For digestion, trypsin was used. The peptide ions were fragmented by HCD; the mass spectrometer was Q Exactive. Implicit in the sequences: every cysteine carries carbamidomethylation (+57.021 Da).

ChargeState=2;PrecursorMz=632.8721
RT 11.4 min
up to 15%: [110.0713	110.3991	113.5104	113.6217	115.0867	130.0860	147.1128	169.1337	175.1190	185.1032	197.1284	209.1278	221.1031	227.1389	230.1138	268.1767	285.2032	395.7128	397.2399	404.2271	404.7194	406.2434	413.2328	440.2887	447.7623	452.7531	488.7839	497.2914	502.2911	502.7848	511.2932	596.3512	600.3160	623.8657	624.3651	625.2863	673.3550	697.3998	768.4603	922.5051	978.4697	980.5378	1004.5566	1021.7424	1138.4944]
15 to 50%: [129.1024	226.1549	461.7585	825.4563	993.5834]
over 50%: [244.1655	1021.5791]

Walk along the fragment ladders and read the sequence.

Precursor m/z 632.8721 at 2+ works out to 1263.730 Da neutral mass.

Reading the y ions from the C-terminus, with water plus a proton (19.018) as the start:
y1 147.1128: +128.0950 = K
y2 244.1655: +97.0527 = P
y4 440.2887: +196.1232 = a mass that would fit P + V
y 768.4603: +328.1716 = residues not identified by this step
y 980.5378: +212.0775 = a mass that would fit D + P
Step from the final y ion to the whole peptide (MH+): 284.20 = a mass that would fit K + R

Reading from the N-terminal end, the b series starts at a proton (1.007):
b2 285.2032: +284.1959 = a mass that would fit K + R
b 596.3512: +311.1480 = residues not identified by this step
b 697.3998: +101.0486 = T
b 825.4563: +128.0565 = Q
b 922.5051: +97.0488 = P
b 1021.5791: +99.0740 = V
From the final b ion to the full peptide (MH+, water subtracted): 225.15 = a mass that would fit K + P

Across the two ladders, b 596.3512 to the complement of y 768.4603: 99.07 = V

That gives {284.1959}{212.0775}VTQPVPK; these steps do not settle the rest.

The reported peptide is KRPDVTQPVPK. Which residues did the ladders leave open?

The gap of 284.1959 is KR, calculated 284.196.
The gap of 212.0775 is PD, calculated 212.080.
The whole peptide comes to 1263.730 Da, against 1263.730 measured.

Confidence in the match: 99%
Fragment assignments:
y2: 244.17
b9: 1021.58
a9: 993.58
b7: 825.46
y1-H2O: 129.10
y2-H2O: 226.15
b8 2+: 461.76
b7 2+: 413.23
b9 2+: 511.29
y1: 147.11
internal PV-CO: 169.13
b8-H2O 2+: 452.75
y9: 980.54
y4: 440.29
b2: 285.20
b2-NH3: 268.18
b7-NH3 2+: 404.72
b7-H2O 2+: 404.23
parent-NH3 2+: 624.37
b9-H2O 2+: 502.29
b9-NH3 2+: 502.78
y7: 768.46
b8: 922.51
internal PV: 197.13
y1-NH3: 130.09
b5: 596.35
parent-H2O 2+: 623.87
b9-NH3: 1004.56
y2-NH3: 227.14
b6: 697.40
internal TQ: 230.11